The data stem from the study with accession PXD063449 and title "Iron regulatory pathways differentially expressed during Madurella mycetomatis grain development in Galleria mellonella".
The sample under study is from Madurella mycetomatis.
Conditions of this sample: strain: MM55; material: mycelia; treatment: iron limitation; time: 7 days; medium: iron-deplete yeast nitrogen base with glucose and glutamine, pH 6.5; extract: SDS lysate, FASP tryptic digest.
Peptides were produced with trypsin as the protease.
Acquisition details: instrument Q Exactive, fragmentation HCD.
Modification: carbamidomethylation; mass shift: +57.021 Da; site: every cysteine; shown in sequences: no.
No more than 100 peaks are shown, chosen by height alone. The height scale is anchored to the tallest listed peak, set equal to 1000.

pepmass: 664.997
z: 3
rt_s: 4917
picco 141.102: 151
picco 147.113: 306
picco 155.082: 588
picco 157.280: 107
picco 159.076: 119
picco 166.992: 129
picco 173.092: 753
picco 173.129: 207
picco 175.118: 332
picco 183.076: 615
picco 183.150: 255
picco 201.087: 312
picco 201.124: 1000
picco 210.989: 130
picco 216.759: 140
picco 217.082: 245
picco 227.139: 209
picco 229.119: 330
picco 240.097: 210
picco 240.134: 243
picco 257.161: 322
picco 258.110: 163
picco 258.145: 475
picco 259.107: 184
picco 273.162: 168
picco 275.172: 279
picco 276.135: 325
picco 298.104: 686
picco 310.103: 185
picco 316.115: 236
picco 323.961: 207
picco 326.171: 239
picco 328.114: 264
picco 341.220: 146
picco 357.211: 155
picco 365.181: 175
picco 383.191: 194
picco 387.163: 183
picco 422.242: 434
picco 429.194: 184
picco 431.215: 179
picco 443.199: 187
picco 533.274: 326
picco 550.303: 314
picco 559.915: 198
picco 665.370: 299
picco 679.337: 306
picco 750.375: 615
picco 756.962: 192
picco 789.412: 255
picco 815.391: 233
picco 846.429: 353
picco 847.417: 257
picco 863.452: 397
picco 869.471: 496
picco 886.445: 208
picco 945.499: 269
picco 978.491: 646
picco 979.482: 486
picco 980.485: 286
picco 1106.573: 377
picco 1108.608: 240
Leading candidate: EADLETDLKDLAEQFQK
How sure: 0.99
Could also be: n/a
Formula: C86H137N21O33 | Monoisotopic mass: 1991.9688 Da | Matched intensity: 55% | Species: Madurella mycetomatis | Residues whose order the peaks leave open: E1-A2, E5-L8
Peak labels:
147.11	y1
173.09	a2
183.08	b2-H2O
201.09	b2
201.12	internal DL-CO
217.08	internal TD
229.12	internal DL
240.10	internal EQ-H2O
257.16	y2-H2O
258.11	internal EQ
258.15	y2-NH3
275.17	y2
276.14	internal QF
298.10	b3-H2O
316.12	b3
357.21	internal DLK
422.24	y3
429.19	b4
533.27	y4-NH3
550.30	y4
679.34	y5
750.38	y6
846.43	y7-NH3
863.45	y7
978.49	y8
1106.57	y9